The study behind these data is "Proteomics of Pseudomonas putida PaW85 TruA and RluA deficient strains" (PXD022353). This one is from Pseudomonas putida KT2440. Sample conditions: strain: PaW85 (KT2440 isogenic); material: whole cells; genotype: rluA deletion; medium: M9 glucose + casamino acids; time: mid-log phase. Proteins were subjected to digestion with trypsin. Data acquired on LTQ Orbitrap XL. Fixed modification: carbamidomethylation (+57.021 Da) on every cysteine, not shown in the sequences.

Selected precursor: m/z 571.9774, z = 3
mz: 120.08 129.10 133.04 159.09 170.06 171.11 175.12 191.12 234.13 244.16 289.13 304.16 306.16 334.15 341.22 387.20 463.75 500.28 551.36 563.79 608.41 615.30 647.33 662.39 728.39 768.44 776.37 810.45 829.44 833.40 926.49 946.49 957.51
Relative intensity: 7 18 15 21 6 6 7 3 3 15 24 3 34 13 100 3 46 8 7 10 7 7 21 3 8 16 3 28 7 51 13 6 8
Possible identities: {"GLKPVLCIGETLEER": 0.99}
Chemical formula: C74H128N20O24S
Theoretical neutral mass: 1712.9131 Da
Error: -1.6 ppm
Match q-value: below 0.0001
Order not fixed by the main ion series: G1-L2, K3-L6, T11-E13
Fragment ions:
133.04	immonium C(cam)
171.11	b2
175.12	y1
304.16	y2
608.41	b6
647.33	y5
768.44	b7
776.37	y6
833.40	y7
946.49	y8